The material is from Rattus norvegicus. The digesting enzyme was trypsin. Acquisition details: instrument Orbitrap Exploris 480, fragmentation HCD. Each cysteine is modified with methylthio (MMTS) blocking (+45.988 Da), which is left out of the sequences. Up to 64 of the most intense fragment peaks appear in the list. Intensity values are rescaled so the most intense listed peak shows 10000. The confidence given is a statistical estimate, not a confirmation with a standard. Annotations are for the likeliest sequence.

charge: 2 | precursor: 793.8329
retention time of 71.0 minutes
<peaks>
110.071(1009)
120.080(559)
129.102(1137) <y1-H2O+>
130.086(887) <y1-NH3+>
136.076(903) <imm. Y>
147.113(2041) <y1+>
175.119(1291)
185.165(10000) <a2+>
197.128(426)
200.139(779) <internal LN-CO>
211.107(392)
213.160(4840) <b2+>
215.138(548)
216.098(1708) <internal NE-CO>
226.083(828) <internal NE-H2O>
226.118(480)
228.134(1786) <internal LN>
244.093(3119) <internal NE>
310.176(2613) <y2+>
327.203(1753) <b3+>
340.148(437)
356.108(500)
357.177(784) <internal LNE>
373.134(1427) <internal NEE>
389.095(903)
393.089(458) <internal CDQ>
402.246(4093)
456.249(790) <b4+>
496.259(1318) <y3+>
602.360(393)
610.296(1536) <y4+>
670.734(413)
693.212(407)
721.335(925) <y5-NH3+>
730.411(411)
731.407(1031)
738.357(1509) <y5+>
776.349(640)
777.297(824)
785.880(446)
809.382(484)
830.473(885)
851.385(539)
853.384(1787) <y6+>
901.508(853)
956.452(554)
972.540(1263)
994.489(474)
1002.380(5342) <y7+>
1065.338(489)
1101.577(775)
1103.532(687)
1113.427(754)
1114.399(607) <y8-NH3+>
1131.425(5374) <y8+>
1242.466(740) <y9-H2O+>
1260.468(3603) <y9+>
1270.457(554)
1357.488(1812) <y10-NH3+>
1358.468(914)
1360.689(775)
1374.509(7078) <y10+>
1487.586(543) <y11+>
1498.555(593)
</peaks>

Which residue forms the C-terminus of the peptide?
Lysine, K.

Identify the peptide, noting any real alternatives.
1. VLNEECDQNWYK, probability 99%

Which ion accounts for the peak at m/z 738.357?
The ion y5+ accounts for m/z 738.357: the last 5 residues (QNWYK), charge 1+.

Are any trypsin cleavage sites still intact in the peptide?
Missed sites: 0.